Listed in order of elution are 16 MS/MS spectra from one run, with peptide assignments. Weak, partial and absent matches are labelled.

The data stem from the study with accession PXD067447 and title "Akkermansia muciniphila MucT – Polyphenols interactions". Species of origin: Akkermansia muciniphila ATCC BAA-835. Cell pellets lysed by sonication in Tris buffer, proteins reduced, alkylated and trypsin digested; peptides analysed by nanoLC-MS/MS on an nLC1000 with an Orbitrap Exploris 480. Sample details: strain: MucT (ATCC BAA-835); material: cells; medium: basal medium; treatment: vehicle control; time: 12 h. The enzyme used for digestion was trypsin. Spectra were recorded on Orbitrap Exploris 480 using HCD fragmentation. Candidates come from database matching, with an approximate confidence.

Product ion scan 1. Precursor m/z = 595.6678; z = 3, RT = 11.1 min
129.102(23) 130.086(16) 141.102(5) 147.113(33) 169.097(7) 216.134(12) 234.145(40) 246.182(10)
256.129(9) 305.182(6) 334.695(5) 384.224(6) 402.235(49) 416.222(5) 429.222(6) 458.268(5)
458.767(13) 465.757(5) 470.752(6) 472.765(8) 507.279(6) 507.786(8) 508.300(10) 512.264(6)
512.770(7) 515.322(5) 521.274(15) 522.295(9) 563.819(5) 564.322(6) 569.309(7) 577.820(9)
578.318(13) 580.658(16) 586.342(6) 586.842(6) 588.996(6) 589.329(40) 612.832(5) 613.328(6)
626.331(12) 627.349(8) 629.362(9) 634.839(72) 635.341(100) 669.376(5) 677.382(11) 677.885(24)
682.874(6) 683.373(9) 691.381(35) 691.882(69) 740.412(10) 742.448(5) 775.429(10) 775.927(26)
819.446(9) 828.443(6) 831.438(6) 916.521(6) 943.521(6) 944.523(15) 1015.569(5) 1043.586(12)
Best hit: unidentified

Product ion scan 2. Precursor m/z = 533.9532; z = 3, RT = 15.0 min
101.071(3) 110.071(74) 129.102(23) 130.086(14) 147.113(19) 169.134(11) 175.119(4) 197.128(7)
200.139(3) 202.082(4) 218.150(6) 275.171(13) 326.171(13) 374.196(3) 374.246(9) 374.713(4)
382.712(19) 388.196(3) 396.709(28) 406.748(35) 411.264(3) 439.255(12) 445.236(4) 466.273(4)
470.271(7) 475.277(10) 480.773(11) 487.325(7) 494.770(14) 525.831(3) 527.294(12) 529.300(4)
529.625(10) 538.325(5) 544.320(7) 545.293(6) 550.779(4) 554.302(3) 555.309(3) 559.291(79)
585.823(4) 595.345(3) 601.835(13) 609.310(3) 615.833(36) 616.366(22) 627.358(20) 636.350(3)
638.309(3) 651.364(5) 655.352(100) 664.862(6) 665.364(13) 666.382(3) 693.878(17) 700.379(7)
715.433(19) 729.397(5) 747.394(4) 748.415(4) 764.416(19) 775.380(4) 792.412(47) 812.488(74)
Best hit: unassigned

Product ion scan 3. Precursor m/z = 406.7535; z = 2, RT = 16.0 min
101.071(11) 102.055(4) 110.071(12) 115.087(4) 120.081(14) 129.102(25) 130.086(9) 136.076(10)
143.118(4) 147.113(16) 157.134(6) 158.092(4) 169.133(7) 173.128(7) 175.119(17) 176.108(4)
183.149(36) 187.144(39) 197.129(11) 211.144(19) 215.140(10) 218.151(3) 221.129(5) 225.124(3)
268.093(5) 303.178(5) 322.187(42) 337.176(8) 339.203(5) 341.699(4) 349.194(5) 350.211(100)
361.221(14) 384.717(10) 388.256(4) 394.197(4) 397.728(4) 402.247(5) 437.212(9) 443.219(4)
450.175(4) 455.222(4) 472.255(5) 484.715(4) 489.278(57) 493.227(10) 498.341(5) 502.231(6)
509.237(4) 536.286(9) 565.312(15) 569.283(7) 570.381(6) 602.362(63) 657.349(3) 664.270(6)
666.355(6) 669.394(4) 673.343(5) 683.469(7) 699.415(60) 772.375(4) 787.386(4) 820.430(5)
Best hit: IPLQSVR [very likely, 90%]
Mods: none; Mass error: +1.1 ppm
Peak labels:
  175.119 y1
  361.221 y3
  489.278 y4
  602.362 y5
  699.415 y6
  350.211 y6(2+)
  211.144 b2
  158.092 y1-NH3
  472.255 y4-NH3
  341.699 y6-NH3(2+)
  183.149 a2
  339.203 int PLQ
  101.071 imm Q
Likely also present: TLESNHVDFR (3+), giving b2 215.140, y2 322.187, y3 437.212, y4 536.286, y5 673.343, y6 787.386

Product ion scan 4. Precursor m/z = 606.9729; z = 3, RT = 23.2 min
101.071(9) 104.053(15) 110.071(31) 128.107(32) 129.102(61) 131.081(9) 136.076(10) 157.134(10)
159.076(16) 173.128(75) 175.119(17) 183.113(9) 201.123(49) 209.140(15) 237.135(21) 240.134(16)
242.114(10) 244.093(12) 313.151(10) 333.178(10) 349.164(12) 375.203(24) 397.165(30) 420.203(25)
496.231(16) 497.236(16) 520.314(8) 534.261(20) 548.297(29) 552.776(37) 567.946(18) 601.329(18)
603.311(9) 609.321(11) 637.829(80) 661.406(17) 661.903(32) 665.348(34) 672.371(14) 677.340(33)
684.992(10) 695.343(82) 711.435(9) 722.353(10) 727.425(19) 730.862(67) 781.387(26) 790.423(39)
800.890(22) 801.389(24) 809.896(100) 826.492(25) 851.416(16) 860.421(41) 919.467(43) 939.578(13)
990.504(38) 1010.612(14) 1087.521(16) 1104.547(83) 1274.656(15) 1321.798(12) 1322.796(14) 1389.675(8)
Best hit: no peptide assigned
Part of the spectrum fits: MQHVPTIAIVGRPNVGK (3+), giving b3 397.165, b4 496.231, y7 727.425, y8 826.492, y9 939.578, y10 1010.612, y13 1321.798

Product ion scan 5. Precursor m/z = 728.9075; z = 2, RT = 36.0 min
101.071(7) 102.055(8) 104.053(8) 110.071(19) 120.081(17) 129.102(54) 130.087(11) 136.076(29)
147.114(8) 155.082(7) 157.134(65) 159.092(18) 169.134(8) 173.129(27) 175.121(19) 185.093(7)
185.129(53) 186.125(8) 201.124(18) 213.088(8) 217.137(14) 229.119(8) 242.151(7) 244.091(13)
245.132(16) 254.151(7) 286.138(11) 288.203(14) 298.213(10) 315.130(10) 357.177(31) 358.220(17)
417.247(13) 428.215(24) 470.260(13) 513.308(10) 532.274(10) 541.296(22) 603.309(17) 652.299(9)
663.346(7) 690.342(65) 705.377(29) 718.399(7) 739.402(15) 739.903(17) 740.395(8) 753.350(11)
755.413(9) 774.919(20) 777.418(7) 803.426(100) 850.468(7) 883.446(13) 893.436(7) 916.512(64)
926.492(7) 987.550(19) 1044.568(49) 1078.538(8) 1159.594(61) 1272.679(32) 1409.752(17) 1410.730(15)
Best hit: unknown

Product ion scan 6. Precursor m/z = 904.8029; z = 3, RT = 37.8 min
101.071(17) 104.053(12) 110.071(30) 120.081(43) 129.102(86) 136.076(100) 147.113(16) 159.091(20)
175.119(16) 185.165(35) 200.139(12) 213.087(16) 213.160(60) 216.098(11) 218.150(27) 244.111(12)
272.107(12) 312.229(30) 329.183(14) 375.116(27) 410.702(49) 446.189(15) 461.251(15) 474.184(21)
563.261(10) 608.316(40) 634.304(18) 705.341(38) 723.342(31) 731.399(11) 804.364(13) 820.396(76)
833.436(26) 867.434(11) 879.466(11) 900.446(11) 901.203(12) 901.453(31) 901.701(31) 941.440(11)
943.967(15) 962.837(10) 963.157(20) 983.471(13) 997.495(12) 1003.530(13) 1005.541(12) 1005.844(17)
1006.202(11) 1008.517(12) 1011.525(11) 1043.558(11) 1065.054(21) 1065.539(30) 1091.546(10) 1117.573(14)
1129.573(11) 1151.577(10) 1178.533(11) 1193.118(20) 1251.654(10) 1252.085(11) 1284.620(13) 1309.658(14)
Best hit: no confident match

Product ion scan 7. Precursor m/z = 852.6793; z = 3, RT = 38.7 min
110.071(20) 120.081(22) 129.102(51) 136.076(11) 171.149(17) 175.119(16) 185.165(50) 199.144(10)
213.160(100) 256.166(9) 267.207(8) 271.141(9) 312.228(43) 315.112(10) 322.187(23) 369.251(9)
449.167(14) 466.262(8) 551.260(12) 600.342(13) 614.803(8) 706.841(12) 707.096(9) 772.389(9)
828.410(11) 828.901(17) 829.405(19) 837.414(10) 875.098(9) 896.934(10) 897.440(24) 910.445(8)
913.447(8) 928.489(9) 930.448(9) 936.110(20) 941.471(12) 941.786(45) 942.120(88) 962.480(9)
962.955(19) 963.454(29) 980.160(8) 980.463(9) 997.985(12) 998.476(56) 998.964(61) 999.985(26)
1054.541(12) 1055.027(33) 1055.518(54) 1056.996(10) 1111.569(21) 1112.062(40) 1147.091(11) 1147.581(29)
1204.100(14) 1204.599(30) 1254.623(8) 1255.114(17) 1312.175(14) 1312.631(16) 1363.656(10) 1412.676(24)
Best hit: unknown

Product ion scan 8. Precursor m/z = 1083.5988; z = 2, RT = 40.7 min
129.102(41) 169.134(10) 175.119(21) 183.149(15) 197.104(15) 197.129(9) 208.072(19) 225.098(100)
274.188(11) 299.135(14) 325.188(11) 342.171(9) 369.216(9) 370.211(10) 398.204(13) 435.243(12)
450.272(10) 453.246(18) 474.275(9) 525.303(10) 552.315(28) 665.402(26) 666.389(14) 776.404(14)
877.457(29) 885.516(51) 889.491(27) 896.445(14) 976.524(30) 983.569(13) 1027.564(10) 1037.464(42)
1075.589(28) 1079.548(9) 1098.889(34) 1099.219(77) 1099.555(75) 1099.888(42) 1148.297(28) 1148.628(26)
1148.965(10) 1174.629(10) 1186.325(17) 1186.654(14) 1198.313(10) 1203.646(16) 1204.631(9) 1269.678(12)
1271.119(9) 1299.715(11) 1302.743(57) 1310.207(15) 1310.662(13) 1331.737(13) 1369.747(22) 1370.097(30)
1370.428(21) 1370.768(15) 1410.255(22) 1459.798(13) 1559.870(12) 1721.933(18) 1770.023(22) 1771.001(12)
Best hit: unknown
Part of the spectrum fits: SHPINQVIPEGLKVTVTENTKVTVEGIDKQVVGQFAAEVR (4+), giving y1 175.119, b2 225.098, y2 274.188, b7 776.404, y8 877.457, b8 889.491, y9 976.524, y10 1075.589, y11 1203.646, y12 1331.737

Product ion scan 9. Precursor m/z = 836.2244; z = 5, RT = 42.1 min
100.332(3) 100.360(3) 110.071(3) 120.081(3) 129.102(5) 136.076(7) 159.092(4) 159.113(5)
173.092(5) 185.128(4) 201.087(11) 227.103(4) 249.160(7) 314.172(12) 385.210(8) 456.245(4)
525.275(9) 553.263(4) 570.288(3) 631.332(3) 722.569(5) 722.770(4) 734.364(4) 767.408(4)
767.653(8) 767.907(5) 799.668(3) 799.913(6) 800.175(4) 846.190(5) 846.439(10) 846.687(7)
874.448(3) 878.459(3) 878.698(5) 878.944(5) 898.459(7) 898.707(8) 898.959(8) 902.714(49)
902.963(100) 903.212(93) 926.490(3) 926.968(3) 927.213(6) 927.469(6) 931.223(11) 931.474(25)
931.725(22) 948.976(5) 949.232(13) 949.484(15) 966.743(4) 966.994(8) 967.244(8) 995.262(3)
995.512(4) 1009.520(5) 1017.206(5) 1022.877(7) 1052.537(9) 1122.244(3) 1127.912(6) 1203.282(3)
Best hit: AELAANPEWEPFVQMQRQHLLDLRDRALDNMSGVAR [very likely, 90%]
Mods: none; Mass error: +2.6 ppm
Peak labels:
  734.364 y7
  525.275 y14(3+)
  1022.877 y26(3+)
  1127.912 y28(3+)
  1203.282 y30(3+)
  201.087 b2
  314.172 b3
  385.210 b4
  456.245 b5
  570.288 b6
  553.263 b6-NH3
  173.092 a2
  110.071 imm H
  120.081 imm F
  159.092 imm W

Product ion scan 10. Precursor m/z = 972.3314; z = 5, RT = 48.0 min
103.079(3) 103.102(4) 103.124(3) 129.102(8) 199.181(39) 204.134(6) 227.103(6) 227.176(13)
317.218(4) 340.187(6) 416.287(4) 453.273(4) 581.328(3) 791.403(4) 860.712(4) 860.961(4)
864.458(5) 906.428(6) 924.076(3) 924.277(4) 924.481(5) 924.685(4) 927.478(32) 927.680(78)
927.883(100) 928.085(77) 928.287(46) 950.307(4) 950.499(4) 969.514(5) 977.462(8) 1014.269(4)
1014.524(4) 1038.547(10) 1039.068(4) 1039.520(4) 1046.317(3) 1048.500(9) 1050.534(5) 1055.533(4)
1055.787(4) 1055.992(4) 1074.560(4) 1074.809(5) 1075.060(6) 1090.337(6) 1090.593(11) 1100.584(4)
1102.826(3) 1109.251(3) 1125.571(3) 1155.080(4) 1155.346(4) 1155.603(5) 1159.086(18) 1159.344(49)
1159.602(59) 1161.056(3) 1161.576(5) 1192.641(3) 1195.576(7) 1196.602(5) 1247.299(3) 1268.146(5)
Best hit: no confident match

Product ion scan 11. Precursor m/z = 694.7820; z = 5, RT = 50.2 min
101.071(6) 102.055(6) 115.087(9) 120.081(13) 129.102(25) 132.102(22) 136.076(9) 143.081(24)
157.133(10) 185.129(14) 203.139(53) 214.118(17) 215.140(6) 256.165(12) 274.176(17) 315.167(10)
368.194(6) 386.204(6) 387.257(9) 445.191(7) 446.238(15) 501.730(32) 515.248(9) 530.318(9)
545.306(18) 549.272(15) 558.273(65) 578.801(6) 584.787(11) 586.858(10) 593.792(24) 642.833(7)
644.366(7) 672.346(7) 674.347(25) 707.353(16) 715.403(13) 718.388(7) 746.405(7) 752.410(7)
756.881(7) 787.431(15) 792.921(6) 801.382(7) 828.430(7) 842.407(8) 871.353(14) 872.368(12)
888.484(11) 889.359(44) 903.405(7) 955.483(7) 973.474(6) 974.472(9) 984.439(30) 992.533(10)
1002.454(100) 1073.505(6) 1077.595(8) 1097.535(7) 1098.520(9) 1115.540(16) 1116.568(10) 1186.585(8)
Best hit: no reliable match
Part of the spectrum fits: VNTAEMGDAIIAAL (2+), giving y1 132.102, y2 203.139, b2 214.118, y3 274.176, b3 315.167, b4 386.204, y4 387.257, b5 515.248, b10 1002.454, b11 1115.540, b12 1186.585

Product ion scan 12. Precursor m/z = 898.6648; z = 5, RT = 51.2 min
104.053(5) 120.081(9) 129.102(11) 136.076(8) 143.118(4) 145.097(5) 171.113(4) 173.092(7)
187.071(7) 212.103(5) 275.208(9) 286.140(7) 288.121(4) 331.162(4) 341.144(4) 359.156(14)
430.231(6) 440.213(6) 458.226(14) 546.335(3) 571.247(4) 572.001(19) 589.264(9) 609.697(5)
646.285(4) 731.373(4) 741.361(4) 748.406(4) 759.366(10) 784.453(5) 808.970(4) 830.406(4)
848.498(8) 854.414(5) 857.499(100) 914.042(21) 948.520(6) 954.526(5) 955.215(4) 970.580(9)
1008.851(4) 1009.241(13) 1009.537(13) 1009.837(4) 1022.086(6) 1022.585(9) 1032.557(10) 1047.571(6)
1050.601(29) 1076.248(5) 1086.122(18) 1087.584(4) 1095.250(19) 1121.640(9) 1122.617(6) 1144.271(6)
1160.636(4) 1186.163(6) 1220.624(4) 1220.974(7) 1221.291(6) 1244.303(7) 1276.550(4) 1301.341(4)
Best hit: unknown

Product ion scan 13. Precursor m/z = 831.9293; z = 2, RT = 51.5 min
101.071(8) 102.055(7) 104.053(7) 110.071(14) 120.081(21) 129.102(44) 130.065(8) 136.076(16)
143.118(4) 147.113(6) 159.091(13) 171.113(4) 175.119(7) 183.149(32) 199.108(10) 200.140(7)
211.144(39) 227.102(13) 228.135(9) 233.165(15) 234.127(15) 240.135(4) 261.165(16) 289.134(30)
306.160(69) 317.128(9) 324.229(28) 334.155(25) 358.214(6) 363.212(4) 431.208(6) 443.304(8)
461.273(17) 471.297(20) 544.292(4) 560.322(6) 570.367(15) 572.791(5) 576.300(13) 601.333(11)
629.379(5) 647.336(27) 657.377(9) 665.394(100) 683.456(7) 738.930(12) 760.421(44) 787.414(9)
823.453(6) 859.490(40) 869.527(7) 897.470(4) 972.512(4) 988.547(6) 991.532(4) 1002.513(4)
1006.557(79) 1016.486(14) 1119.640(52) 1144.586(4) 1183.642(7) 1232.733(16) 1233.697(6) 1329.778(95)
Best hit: unassigned
Part of the spectrum fits: WFPLLFVLADGKEK (2+), giving y1 147.113, b2 334.155, b3 431.208, y4 461.273, b4 544.292, y5 576.300, y6 647.336, b5 657.377, y7 760.421, y8 859.490, y9 1006.557, y10 1119.640, y11 1232.733, y12 1329.778

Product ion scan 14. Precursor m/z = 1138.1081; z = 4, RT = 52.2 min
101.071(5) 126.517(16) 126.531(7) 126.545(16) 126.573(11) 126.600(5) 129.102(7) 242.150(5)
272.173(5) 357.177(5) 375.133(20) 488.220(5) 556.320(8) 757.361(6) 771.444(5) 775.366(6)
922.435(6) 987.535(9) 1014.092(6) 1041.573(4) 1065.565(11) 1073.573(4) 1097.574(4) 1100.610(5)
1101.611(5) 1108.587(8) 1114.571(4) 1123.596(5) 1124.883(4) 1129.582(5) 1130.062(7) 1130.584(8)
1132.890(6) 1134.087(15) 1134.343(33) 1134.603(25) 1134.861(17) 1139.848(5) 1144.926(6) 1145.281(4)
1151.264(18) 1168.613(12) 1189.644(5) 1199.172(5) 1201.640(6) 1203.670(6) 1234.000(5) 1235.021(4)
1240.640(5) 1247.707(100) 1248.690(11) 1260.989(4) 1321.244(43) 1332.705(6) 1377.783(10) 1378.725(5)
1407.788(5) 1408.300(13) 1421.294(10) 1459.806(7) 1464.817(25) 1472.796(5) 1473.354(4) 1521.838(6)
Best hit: no reliable match

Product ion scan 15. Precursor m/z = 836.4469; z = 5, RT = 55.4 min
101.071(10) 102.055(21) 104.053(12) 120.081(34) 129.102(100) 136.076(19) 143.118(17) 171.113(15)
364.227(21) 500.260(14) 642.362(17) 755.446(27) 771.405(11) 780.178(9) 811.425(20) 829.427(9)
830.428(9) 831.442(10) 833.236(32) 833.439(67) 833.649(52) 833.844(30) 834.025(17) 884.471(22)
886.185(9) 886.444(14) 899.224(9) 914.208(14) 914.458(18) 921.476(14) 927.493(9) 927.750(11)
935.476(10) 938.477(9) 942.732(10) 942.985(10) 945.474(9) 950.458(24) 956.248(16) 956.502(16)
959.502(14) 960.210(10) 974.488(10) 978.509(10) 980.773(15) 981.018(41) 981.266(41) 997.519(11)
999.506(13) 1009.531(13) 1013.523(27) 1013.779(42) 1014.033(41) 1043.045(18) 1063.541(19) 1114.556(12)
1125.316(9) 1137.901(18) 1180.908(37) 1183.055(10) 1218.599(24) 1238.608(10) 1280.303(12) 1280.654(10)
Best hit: none found

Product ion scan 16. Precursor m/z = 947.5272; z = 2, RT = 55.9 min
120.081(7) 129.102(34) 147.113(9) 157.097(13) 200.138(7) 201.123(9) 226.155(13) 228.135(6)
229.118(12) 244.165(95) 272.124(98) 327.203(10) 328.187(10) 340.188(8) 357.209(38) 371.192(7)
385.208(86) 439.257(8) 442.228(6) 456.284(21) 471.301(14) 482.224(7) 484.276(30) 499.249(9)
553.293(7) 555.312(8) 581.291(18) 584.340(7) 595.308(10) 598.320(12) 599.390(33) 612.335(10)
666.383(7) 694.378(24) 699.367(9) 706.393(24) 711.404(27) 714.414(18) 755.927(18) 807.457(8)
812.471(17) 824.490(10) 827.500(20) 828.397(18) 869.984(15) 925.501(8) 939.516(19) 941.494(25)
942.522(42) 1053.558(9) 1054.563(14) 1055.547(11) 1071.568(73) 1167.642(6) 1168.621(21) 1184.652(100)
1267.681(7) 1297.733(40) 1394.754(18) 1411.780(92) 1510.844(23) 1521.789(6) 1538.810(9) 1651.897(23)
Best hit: no confident match